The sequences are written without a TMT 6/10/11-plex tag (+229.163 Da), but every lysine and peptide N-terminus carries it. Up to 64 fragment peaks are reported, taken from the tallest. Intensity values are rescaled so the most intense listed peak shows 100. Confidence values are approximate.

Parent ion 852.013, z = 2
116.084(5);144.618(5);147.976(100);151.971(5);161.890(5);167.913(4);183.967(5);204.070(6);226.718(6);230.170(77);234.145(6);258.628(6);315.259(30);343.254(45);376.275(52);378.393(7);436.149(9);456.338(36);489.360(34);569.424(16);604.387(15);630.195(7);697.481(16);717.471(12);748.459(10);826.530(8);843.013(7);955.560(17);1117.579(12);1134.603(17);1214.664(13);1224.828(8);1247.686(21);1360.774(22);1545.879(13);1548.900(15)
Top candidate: IIIQEEMQLK
Probability correct: 99%
Calculated mass: 1702.0105 Da
Cleavages seen: 8 of 9
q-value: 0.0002
Protein's organism: Canis lupus
Fragment annotation:
cleaved tag	230.170
a1	315.259
b1	343.254
y1	376.275
b2	456.338
y2	489.360
b3	569.424
b4	697.481
y4	748.459
b5	826.530
p-H2O++	843.013
b6	955.560
y7-NH3	1117.579
y7	1134.603
b8	1214.664
y8	1247.686
y9	1360.774

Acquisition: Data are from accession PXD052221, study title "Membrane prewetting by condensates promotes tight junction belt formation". Derived from Canis lupus familiaris. Digestion was done with trypsin. The mass spectrometer used for acquisition was Orbitrap Fusion Lumos.